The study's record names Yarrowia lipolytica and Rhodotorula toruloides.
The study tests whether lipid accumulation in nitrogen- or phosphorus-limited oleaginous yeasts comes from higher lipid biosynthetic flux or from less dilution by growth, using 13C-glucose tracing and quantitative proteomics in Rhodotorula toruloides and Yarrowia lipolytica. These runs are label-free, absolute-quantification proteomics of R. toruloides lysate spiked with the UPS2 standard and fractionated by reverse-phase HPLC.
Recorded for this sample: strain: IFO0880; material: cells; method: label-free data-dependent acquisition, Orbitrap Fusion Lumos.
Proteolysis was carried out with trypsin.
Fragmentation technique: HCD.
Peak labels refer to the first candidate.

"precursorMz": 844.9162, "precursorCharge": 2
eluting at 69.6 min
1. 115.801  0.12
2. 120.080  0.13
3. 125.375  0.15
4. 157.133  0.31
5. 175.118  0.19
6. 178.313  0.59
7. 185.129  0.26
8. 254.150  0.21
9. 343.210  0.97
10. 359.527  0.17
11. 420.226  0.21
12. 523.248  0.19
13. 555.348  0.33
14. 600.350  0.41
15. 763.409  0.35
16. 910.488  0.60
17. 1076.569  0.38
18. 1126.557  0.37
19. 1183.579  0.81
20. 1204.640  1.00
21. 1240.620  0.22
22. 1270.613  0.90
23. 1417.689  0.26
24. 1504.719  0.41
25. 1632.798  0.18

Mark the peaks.
175.12 y1 +R | 343.21 y3 +PA | 600.35 y6 +SGI | 763.41 y7 +Y | 910.49 y8 +F | 1126.56 y10 +SE | 1183.58 y11 +G | 1270.61 y12 +S | 1417.69 y13 +F | 1504.72 y14 +S | 185.13 b2 +AL | 254.15 b3-H2O | 157.13 a2 | 120.08 F immonium

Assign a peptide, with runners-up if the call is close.
#1 ALSFSGSEFYSGIPAR	99%

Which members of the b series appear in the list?
b2.

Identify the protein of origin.
RHTO0S10e01596g1_1 (RHTO0S_10e01596g, A0A061BAC6, Rhodotorula toruloides), residues 83 to 98; number of other genes with the same peptide: 2.

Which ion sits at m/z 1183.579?
m/z 1183.579: y11, the last 11 residues (GSEFYSGIPAR), charge 1+.

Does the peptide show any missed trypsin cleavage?
No missed sites.